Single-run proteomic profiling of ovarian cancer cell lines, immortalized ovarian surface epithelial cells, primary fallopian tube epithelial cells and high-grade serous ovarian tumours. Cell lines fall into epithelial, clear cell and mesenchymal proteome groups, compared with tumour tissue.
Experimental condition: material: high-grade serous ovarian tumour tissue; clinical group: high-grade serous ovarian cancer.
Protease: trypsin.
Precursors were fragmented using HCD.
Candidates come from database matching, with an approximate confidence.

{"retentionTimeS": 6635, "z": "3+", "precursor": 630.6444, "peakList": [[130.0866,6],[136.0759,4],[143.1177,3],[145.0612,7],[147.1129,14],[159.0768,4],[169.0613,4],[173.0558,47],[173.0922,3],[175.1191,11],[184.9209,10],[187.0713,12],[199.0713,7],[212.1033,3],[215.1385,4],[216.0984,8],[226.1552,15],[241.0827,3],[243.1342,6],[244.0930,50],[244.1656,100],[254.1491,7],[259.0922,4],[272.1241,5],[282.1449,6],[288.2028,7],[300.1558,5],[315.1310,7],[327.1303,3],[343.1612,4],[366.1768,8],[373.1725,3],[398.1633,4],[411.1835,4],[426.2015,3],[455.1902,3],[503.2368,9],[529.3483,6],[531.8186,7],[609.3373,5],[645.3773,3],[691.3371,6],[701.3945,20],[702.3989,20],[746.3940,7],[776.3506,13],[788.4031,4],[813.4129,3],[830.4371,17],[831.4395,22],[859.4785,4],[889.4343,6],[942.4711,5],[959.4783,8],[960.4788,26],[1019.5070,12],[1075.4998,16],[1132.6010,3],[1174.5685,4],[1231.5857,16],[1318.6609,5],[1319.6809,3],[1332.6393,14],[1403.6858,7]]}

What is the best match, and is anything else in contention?
DGAATGVDAIC(+57.02)IHHLDPK [99%]

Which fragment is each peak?
mz,ion
130.0866,y1-NH3
145.0612,a2
147.1129,y1
159.0768,int(TG)
173.0558,b2
173.0922,int(AT)
216.0984,a3
226.1552,y2-H2O
244.0930,b3
244.1656,y2
272.1241,int(GVD)
315.1310,b4
343.1612,int(GVDA)
366.1768,int(HLD)
373.1725,int(TGVD)
398.1633,b5-H2O
411.1835,int(C(+57.02)IH)
455.1902,b6-H2O
503.2368,int(HHLD)
609.3373,y5
746.3940,y6
788.4031,y14 2+
859.4785,y7
1019.5070,y8
1132.6010,y9
1318.6609,y11
Likely co-fragmented peptide: EGLEEGDQILR, 2+, precursor 629.82. Ions: y1 175.1191, b2 187.0713, y2 288.2028, b3 300.1558, y4 529.3483, y6 701.3945, y7 830.4371, y8 959.4783